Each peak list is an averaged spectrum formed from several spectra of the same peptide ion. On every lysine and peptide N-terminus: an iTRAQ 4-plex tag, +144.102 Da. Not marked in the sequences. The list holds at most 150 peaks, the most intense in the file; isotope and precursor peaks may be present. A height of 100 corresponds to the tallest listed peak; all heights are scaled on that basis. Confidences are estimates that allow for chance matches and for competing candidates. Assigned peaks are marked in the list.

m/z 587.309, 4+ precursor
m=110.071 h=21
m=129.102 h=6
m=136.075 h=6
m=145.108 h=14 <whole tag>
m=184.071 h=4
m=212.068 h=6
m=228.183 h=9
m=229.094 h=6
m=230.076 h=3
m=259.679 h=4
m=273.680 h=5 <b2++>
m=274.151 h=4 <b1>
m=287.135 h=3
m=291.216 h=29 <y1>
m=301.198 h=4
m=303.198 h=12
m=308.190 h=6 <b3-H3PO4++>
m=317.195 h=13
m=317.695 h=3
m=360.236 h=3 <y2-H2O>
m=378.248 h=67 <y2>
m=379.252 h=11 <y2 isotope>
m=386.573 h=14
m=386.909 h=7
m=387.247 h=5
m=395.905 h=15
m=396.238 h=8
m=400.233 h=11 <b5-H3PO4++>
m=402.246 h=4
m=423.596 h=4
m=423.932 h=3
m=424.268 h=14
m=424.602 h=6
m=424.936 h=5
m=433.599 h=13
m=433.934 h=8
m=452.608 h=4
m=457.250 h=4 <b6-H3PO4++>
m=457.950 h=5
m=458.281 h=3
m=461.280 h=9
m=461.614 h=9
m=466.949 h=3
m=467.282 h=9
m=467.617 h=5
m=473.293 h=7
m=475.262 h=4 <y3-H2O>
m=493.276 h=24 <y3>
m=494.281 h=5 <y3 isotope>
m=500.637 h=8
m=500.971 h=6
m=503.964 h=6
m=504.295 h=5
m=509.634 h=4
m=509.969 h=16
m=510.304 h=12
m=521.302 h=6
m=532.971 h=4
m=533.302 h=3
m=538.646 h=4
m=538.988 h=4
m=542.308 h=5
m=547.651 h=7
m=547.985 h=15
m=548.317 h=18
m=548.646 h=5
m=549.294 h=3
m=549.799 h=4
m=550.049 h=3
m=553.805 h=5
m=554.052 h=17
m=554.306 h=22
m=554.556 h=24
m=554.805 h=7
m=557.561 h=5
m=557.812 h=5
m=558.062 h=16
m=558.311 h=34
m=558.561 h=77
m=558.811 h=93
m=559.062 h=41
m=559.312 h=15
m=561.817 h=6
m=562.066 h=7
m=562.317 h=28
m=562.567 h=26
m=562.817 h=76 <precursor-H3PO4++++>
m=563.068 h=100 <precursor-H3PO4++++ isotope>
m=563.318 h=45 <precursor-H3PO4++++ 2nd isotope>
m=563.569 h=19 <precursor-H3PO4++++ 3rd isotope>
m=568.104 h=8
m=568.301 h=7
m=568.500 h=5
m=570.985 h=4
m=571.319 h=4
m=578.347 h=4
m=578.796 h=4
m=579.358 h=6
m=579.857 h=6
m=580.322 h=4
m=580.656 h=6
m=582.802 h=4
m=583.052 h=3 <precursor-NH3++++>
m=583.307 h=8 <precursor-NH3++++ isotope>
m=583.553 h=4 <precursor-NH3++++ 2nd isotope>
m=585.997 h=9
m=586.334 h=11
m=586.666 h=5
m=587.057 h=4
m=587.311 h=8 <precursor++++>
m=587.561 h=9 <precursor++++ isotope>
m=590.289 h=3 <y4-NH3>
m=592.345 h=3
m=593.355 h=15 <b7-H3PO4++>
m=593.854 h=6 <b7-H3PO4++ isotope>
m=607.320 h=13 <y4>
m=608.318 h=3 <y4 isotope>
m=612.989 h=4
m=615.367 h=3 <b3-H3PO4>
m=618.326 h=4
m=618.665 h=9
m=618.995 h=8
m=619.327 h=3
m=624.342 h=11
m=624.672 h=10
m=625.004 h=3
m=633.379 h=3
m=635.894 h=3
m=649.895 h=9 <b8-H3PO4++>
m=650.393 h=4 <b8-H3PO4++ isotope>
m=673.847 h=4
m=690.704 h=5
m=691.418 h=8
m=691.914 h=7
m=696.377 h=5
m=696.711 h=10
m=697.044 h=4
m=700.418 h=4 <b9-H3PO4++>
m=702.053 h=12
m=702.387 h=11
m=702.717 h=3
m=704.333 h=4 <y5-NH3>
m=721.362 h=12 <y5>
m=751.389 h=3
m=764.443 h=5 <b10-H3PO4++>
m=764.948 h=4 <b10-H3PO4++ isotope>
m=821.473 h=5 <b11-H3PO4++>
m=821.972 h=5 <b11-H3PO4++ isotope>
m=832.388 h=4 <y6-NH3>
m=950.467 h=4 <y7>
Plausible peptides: {"EKS(+79.97)PSNKITQNNDSK": 0.55, "EKSPS(+79.97)NKITQNNDSK": 0.45}

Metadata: The material is from Plasmodium falciparum. Frag. method: HCD.